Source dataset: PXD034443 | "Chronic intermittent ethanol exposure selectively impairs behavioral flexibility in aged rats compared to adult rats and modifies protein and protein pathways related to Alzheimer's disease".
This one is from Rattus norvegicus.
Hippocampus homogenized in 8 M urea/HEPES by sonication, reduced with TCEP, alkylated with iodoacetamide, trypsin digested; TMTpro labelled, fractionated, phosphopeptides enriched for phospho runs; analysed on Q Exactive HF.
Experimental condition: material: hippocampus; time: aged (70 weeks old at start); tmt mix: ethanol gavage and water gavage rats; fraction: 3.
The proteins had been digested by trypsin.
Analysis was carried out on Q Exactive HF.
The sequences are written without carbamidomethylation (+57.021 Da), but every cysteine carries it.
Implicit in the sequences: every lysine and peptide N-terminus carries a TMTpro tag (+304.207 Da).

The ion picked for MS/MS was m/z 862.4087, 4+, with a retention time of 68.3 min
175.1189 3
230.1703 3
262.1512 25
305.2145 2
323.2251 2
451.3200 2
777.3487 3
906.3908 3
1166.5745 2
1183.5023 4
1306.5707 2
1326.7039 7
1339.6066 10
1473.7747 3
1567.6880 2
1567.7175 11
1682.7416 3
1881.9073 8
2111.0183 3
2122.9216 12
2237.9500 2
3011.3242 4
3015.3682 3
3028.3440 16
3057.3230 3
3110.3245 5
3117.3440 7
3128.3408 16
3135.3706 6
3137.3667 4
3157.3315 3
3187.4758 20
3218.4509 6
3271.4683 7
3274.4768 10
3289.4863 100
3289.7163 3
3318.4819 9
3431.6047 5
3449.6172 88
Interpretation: ESKEEDFYEDLDRFEENGTQDSR, 0.90
Modifications: only the fixed ones
Monoisotopic mass: 3445.6043 Da
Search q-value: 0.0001
Taxon: Rattus norvegicus
Measured neutral mass: 3445.606 Da
Stretches of unproven order: E1-D6, Y8-E15, N17-D21
Fragment matches:
- 175.1189: y1
- 262.1512: y2
- 777.3487: y7
- 906.3908: y8
- 1326.7039: b6
- 1473.7747: b7
- 305.2145: intact tag